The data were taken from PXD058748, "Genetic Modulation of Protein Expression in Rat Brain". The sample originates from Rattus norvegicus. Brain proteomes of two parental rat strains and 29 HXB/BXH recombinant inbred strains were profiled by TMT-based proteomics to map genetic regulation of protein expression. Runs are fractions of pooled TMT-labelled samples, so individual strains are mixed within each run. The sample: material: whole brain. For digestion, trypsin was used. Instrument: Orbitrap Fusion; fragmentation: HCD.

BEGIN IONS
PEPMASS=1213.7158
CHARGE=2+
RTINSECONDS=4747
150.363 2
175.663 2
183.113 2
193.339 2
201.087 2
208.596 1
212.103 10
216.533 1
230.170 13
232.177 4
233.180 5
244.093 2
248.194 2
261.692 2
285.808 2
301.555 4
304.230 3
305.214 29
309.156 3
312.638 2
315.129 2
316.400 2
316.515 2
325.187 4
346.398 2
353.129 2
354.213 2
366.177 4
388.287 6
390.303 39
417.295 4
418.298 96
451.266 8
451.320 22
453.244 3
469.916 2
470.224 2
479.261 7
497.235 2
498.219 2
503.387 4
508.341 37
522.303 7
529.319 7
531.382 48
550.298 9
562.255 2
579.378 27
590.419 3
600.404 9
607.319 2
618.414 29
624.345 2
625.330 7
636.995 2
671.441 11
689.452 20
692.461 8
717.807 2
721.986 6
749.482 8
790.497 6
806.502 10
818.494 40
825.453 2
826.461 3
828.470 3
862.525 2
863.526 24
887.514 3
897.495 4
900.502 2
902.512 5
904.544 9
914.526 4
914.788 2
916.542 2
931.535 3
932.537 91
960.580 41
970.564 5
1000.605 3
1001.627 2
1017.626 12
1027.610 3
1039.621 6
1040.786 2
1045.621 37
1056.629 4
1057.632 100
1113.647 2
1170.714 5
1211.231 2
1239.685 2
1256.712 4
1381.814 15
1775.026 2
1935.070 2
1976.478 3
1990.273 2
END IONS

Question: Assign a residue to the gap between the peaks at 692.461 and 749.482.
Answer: For a gap of 57.021, the match is glycine (G), with residue mass 57.021.

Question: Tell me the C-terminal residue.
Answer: That is lysine (K).

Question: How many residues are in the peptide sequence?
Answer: 19 residues in total.

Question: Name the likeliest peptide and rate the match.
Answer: (tmtpro)-ILSAENIPNLPPGGGLAGK(tmtpro) (confidence 0.99)

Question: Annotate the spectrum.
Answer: 201.087 = AE internal; 212.103 = PN internal; 244.093 = EN internal; 305.214 = cleaved tag; 309.156 = PPGG internal; 315.129 = AEN internal; 325.187 = NIP internal; 366.177 = PPGGG internal; 390.303 = a1; 418.298 = b1; 451.320 = y1; 453.244 = PGGGLA internal; 479.261 = PPGGGL internal; 503.387 = a2; 508.341 = y2; 529.319 = y9 2+; 531.382 = b2; 579.378 = y3; 590.419 = a3; 600.404 = b3-H2O; 618.414 = b3; 671.441 = b4-H2O; 689.452 = b4; 692.461 = y4; 749.482 = y5; 790.497 = a5; 806.502 = y6; 818.494 = b5; 863.526 = y7; 904.544 = a6; 914.526 = b6-H2O; 932.537 = b6; 960.580 = y8; 1017.626 = a7; 1027.610 = b7-H2O; 1045.621 = b7; 1057.632 = y9; 1170.714 = y10; 1239.685 = b9-NH3; 1256.712 = b9; 1381.814 = y12